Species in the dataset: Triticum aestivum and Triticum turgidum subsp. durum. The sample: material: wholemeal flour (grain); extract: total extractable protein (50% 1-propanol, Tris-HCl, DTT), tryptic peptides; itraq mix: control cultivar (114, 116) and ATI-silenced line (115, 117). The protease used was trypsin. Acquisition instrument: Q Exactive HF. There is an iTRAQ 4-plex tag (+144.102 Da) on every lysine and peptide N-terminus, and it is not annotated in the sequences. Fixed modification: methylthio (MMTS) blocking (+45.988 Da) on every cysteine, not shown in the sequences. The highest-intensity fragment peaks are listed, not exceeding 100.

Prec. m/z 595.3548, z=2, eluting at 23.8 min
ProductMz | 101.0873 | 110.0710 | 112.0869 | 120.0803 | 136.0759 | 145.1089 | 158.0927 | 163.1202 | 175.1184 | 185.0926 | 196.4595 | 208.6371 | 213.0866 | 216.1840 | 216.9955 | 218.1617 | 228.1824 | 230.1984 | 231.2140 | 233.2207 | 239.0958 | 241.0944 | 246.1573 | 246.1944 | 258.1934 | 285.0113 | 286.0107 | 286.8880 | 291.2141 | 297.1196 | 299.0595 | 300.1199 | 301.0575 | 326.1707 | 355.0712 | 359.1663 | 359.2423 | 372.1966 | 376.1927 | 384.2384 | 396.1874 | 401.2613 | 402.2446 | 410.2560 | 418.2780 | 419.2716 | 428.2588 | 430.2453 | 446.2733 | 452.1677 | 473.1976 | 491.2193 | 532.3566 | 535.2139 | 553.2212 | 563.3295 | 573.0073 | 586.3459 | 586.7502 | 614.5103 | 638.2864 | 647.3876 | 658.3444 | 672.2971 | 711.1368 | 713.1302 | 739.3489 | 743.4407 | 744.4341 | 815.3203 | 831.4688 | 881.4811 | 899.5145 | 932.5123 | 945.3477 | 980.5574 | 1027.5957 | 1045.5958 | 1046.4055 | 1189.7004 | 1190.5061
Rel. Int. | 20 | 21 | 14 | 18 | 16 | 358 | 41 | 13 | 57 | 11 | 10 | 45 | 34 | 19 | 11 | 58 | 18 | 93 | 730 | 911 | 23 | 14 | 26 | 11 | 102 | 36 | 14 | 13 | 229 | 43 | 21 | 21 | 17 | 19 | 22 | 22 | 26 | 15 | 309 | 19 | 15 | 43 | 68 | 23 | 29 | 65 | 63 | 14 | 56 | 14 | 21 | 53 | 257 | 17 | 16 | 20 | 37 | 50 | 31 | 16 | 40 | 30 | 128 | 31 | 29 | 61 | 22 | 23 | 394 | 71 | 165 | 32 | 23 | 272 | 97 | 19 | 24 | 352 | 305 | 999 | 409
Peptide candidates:
#1 LTSPDLQK (prob. 99%)
Mods: only the fixed ones; Molecular formula: C47[13C]6H92N12[15N]2O16; Calculated mass: 1188.6958 Da; Mass error: -0.6 ppm
Interpreted peaks:
* 291.2141 = y1+
* 419.2716 = y2+
* 532.3566 = y3+
* 647.3876 = y4+
* 744.4341 = y5+
* 831.4688 = y6+
* 932.5123 = y7+
* 258.1934 = b1+
* 359.2423 = b2+
* 446.2733 = b3+
* 658.3444 = b5+
* 401.2613 = y2-H2O+
* 402.2446 = y2-NH3+
* 428.2588 = b3-H2O+
* 881.4811 = b7-H2O+
* 230.1984 = a1+
* 418.2780 = a3+
* 586.3459 = p-H2O++
* 1189.7004 = p+
* 300.1199 = internal SPD
* 326.1707 = internal PDL
* 145.1089 = intact tag
Apparently also in the isolation window: TGCTFDGSGR [z=2] - y1+ 175.1184, y4+ 376.1927, y5+ 491.2193, b4+ 553.2212, y6+ 638.2864, b6+ 815.3203, y9+ 945.3477